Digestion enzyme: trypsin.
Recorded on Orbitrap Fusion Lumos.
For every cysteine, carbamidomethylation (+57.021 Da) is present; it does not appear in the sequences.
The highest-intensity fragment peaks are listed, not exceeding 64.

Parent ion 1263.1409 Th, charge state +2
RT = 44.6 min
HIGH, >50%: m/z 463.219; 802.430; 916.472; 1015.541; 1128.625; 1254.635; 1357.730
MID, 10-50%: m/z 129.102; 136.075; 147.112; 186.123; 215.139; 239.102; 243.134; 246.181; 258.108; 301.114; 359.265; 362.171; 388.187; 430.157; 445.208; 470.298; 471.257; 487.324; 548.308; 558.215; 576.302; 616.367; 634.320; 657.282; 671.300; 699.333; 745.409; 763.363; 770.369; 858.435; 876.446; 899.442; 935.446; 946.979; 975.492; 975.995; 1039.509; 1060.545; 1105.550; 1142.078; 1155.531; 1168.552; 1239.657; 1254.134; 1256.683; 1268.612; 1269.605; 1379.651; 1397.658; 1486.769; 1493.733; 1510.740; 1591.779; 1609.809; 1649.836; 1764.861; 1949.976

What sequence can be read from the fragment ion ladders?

From precursor m/z 1263.1409 and charge 2+, the neutral mass comes to 2524.267 Da.

y-ion series, C-terminus onward, starting at 19.018 (water plus a proton):
y1 147.112: +128.094 = K
y2 246.181: +99.069 = V
y3 359.265: +113.084 = L/I
y4 487.324: +128.059 = Q
y5 616.367: +129.043 = E
y6 745.409: +129.042 = E
y7 802.430: +57.021 = G
y8 916.472: +114.042 = N
y9 1015.541: +99.069 = V
y10 1128.625: +113.084 = L/I
y11 1256.683: +128.058 = Q
y12 1357.730: +101.047 = T
y13 1486.769: +129.039 = E
y14 1649.836: +163.067 = Y
y15 1764.861: +115.025 = D
y17 1949.976: +185.115 = a mass that would fit G + K
Step from the final y ion to the whole peptide (MH+): 575.30 = residues not identified by this step

We read the b series from the N-terminus, starting from a proton (1.007):
b2 243.134: +242.127 = a mass that would fit E + L/I, or K + N
b4 463.219: +220.085 = a mass that would fit G + Y
b5 576.302: +113.083 = L/I
b? 876.446: +300.144 = residues not identified by this step
b? 1039.509: +163.063 = Y
b? 1168.552: +129.043 = E
b? 1269.605: +101.053 = T
b? 1397.658: +128.053 = Q
b? 1510.740: +113.082 = L/I
b? 1609.809: +99.069 = V

Combined: <242.127><220.085>L<185.115>DYETQLVNGEEQLVK. These steps give only the mass of each gap. L is written for L/I.

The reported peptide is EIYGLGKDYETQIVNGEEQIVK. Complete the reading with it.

Gap 242.127 -> EI (242.127)
Gap 220.085 -> YG (220.085)
Gap 185.115 -> GK (185.116)
The whole peptide comes to 2524.270 Da, against 2524.267 measured.

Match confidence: almost certain
Matched peaks:
1015.541	y9
916.472	y8
1254.635	precursor-NH3 2+
802.430	y7
463.219	b4
1357.730	y12
1128.625	y10
215.139	a2
445.208	b4-H2O
876.446	b8
1764.861	y15
246.181	y2
616.367	y5
487.324	y4
243.134	b2
388.187	b3-H2O
1254.134	precursor-H2O 2+
1168.552	b10
1486.769	y13
1649.836	y14
1949.976	y17
129.102	y1-H2O
1510.740	b13
136.075	imm(Y)
1397.658	b12
359.265	y3
1039.509	b9
1142.078	y20 2+
858.435	b8-H2O
147.112	y1
186.123	internal GK
1060.545	y19 2+
1256.683	y11
1609.809	b14
548.308	a5
975.995	y17 2+ isotope
1269.605	b11
899.442	y8-NH3
699.333	b12 2+
1239.657	y11-NH3
975.492	y17 2+
1379.651	b12-H2O
946.979	y16 2+
301.114	internal NGE
470.298	y4-NH3
745.409	y6
430.157	internal NGEE
576.302	b5
258.108	internal EQ